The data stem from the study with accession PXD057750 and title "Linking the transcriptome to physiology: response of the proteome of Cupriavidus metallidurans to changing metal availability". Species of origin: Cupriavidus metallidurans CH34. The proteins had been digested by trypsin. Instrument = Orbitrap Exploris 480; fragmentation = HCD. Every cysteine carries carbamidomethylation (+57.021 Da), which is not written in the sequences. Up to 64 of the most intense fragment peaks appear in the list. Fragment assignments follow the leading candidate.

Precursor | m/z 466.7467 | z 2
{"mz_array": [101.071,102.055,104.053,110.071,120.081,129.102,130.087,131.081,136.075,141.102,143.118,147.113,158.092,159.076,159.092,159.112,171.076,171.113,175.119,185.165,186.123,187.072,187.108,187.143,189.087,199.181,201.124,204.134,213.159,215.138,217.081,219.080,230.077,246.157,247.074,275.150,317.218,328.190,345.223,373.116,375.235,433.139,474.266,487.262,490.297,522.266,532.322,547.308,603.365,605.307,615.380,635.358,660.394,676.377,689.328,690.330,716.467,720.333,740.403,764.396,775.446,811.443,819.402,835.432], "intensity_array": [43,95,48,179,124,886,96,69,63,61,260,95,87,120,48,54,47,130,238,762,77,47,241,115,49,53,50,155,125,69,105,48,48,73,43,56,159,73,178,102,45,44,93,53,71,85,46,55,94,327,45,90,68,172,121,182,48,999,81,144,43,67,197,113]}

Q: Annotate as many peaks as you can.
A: y1 (175.119); y3 (345.223); y4 (474.266); y5 (605.307); y6 (720.333); y7 (819.402); b2 (213.159); y1-NH3 (158.092); a2 (185.165); DMEG internal (433.139); immonium E (102.055); immonium M (104.053)

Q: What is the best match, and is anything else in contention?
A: LVDMEGIR (firm, 99%)

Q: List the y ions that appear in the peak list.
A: y1, y3, y4, y5, y6 and y7.